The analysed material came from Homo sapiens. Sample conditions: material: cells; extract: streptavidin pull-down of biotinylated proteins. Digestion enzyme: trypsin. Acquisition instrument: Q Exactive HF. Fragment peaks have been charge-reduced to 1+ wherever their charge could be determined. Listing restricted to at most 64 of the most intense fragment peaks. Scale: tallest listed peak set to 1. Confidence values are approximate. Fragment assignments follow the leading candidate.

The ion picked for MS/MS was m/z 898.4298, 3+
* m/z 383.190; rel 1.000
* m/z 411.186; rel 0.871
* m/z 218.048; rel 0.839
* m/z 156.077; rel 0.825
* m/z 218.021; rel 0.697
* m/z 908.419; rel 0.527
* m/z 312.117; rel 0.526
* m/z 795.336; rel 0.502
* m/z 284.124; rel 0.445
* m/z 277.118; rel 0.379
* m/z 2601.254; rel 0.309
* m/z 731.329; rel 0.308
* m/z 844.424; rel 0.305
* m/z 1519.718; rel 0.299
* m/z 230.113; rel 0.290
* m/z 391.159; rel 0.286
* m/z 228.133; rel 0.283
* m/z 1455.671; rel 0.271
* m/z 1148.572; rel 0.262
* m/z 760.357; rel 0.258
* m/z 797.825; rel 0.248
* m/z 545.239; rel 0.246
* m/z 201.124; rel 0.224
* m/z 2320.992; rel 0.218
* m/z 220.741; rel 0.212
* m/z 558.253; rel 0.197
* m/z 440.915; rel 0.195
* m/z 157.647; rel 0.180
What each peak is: {"b4-NH3+": 411.186, "y1+": 156.077, "y7+": 908.419, "b3-NH3+": 312.117, "y6+": 795.336, "internal PGE": 284.124, "internal FE": 277.118, "y7-CH4SO+": 844.424, "y13+": 1519.718, "a2+": 230.113, "internal FEN": 391.159, "internal NL": 228.133, "y13++": 760.357, "y4+": 545.239, "internal IS": 201.124, "b5-NH3+": 558.253}
Putative IDs:
#1 QEAVFENLDKPGETQVISYEM[+15.9949]LH (about even)
Measured neutral mass: 2692.268 Da